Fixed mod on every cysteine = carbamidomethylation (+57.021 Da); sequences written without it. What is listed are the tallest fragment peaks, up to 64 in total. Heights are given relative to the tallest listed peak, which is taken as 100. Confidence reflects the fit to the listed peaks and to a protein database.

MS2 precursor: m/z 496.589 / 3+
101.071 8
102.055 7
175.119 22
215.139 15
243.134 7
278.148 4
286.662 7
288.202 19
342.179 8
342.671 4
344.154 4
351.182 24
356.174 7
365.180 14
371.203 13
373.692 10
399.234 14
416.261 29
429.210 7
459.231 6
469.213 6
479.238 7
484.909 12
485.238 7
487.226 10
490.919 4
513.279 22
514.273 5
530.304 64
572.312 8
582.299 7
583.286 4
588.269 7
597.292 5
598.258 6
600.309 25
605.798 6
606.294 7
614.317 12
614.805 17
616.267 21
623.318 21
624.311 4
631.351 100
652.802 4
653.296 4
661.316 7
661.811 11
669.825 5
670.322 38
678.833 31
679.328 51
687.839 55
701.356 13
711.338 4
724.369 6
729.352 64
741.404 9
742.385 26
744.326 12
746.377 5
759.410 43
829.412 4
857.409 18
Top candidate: IERNSEQTNQLR
Confidence: very strong
PTMs: none; Monoisotopic mass: 1486.7488 Da; Neutral mass: 1486.745 Da
Fragment ions: 631.351 -> y5; 729.352 -> b6; 530.304 -> y4; 687.839 -> y11++; 679.328 -> y11-NH3++; 759.410 -> y6; 678.833 -> y11-H2O++; 416.261 -> y3; 742.385 -> y6-NH3; 600.309 -> b5; 513.279 -> b4; 175.119 -> y1; 623.318 -> y10++; 288.202 -> y2; 857.409 -> b7; 614.805 -> y10-NH3++; 215.139 -> a2; 365.180 -> b6++; 399.234 -> b3; 701.356 -> a6; 371.203 -> y6-H2O++; 487.226 -> int(ERNS); 741.404 -> y6-H2O; 572.312 -> a5; 101.071 -> Imm-Q; 243.134 -> b2; 102.055 -> Imm-E; 429.210 -> b7++; 356.174 -> b6-H2O++; 582.299 -> b5-H2O; 479.238 -> y8-H2O++; 583.286 -> b5-NH3; 344.154 -> int(QTN); 829.412 -> a7; 490.919 -> parent-NH3+++; 711.338 -> b6-H2O

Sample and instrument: Sample details: run type: standard. MS2 fragmentation method: HCD. Material: synthetic peptides.